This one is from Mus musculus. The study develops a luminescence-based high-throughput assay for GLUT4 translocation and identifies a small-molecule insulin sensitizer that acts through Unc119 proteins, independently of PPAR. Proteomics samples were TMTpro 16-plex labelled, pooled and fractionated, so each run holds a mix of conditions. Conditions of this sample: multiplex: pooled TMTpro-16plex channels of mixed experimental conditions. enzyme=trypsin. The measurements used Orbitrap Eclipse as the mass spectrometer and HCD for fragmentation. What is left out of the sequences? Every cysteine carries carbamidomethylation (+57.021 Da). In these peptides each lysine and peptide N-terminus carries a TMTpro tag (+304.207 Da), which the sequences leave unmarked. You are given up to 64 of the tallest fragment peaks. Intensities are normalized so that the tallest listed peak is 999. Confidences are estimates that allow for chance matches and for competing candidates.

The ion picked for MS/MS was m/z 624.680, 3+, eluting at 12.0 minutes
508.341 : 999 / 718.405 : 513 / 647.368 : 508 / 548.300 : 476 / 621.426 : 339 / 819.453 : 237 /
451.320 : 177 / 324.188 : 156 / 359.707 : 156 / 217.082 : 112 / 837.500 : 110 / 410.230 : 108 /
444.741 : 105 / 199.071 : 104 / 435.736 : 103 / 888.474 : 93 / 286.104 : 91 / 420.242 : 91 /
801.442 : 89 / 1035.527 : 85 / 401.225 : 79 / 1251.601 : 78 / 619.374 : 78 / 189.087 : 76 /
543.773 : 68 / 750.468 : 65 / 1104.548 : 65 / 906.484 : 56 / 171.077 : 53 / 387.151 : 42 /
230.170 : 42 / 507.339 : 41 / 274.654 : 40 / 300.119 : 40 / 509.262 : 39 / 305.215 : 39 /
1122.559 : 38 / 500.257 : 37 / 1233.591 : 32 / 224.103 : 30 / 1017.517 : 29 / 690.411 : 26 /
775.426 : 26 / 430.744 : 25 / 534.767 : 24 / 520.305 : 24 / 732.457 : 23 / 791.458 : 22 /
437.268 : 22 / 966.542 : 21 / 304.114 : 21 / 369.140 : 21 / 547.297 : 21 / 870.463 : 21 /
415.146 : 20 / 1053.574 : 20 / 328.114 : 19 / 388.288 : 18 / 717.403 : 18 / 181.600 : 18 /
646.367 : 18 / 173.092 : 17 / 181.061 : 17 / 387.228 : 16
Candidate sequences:
1. DQVATSESELGK (99%)
Modified residues: only the fixed ones
Formula: C67[13C]14H136N16[15N]4O29
Theoretical neutral mass: 1871.0133 Da
Explained intensity: 78%
Cleavages seen: 11 of 11
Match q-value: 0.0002
Source protein: Nuclear autoantigenic sperm protein (Nasp, Q99MD9)
Location: 314-325
Taxon: Mus musculus
Measured neutral mass: 1871.018 Da
Order taken from the database: none
Fragment assignments:
508.341 : 999 = y2+ / 718.405 : 513 = b4+ / 647.368 : 508 = b3+ / 548.300 : 476 = b2+ / 621.426 : 339 = y3+ / 819.453 : 237 = b5+ /
451.320 : 177 = y1+ / 324.188 : 156 = ? / 359.707 : 156 = ? / 217.082 : 112 = int SE / 837.500 : 110 = y5+ / 410.230 : 108 = ? /
444.741 : 105 = ? / 199.071 : 104 = int SE-H2O / 435.736 : 103 = ? / 888.474 : 93 = b6-H2O+ / 286.104 : 91 = int SES-H2O / 420.242 : 91 = b1+ /
801.442 : 89 = b5-H2O+ / 1035.527 : 85 = b7+ / 401.225 : 79 = ? / 1251.601 : 78 = b9+ / 619.374 : 78 = a3+ / 189.087 : 76 = int TS /
543.773 : 68 = ? / 750.468 : 65 = y4+ / 1104.548 : 65 = b8-H2O+ / 906.484 : 56 = b6+ / 171.077 : 53 = int TS-H2O / 387.151 : 42 = ? /
230.170 : 42 = ? / 507.339 : 41 = ? / 274.654 : 40 = ? / 300.119 : 40 = ? / 509.262 : 39 = ? / 305.215 : 39 = cleaved tag /
1122.559 : 38 = b8+ / 500.257 : 37 = ? / 1233.591 : 32 = b9-H2O+ / 224.103 : 30 = ? / 1017.517 : 29 = b7-H2O+ / 690.411 : 26 = a4+ /
775.426 : 26 = ? / 430.744 : 25 = ? / 534.767 : 24 = ? / 520.305 : 24 = a2+ / 732.457 : 23 = y4-H2O+ / 791.458 : 22 = a5+ /
437.268 : 22 = ? / 966.542 : 21 = y6+ / 304.114 : 21 = int SES / 369.140 : 21 = ? / 547.297 : 21 = ? / 870.463 : 21 = ? /
415.146 : 20 = ? / 1053.574 : 20 = y7+ / 328.114 : 19 = ? / 388.288 : 18 = ? / 717.403 : 18 = ? / 181.600 : 18 = ? /
646.367 : 18 = ? / 173.092 : 17 = int AT / 181.061 : 17 = ? / 387.228 : 16 = ?